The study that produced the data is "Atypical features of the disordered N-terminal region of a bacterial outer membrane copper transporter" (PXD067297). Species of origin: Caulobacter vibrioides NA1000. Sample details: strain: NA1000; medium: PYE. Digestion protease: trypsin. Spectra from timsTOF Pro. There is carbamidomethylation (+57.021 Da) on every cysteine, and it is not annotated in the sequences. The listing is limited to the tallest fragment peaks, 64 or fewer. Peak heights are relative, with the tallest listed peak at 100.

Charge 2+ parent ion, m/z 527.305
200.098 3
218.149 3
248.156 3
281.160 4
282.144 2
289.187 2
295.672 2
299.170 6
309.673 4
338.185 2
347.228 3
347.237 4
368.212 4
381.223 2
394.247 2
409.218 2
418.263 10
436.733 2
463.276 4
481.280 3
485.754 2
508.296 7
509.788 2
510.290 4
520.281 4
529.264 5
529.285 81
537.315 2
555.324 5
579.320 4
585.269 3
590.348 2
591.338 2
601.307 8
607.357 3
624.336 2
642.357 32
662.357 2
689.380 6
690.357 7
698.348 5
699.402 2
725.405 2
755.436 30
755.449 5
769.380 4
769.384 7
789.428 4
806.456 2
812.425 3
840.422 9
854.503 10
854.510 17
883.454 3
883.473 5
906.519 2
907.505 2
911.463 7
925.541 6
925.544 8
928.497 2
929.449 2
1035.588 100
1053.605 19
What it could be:
1) QAVISHAVTK | near certain, 99%
Molecular formula: C46H80N14O14; Theoretical neutral mass: 1052.5978 Da; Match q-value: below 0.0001; Protein: Type I restriction-modification system specificity subunit (CCNA_00657, A0A0H3C7H7); Location: 209-218; Taxon: Caulobacter vibrioides; Neutral mass: 1052.595 Da; Order taken from the database: none
Peak assignments:
y2	248.156
y3	347.228
y4	418.263
y5	555.324
y6	642.357
y7	755.436
y8	854.510
y9	925.544
y9++	463.276
b3	299.170
b8	806.456
b9	907.505
y5-H2O	537.315
y6-H2O	624.336
b3-H2O	281.160
b3-NH3	282.144
b4-H2O	394.247
b5-H2O	481.280
b6-H2O++	309.673
b7-H2O	689.380
b7-NH3	690.357
b8-NH3	789.428
precursor	1053.605
int. ISHA	409.218